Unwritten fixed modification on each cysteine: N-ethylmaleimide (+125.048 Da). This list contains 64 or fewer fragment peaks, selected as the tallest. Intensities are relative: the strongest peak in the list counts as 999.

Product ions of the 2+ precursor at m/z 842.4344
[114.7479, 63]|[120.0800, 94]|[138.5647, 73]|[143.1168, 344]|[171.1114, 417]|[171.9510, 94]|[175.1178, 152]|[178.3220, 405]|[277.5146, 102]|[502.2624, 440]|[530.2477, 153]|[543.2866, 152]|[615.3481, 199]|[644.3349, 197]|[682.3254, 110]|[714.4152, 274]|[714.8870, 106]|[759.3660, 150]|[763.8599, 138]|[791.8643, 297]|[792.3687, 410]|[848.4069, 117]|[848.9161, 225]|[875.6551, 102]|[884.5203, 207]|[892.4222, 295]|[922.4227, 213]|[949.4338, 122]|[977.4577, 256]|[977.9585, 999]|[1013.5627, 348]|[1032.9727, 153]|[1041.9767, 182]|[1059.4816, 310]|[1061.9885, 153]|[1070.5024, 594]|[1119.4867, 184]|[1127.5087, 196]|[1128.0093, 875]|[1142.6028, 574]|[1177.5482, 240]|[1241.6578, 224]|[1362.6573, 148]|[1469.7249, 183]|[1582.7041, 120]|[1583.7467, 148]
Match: ITCVEEGLVLPETR
Conf.: 99%
Other contenders: none
Mods: only the fixed ones
Chemical formula: C73H122N18O25S
Calculated mass: 1682.8549 Da
Explained intensity: 23%
Backbone bonds with an ion: 9 of 13
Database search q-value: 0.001
What each peak is: 1142.6028: y10 | 502.2624: y4 | 1013.5627: y9 | 714.4152: y6 | 1241.6578: y11 | 884.5203: y8 | 615.3481: y5 | 1469.7249: y12 | 175.1178: y1
Probable second peptide in the scan: VAVDGQGNSLGYGFVHYDTPEAAR [z=3] - 171.1114: b2 | 543.2866: y5 | 644.3349: y6 | 759.3660: y7 | 922.4227: y8 | 1059.4816: y9

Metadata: Organisms in this study: Yarrowia lipolytica and Rhodotorula toruloides. Conditions of this sample: strain: IFO0880; material: cells; method: label-free data-dependent acquisition, Orbitrap Fusion Lumos. Digestion of the proteins employed trypsin. MS/MS fragmentation: HCD.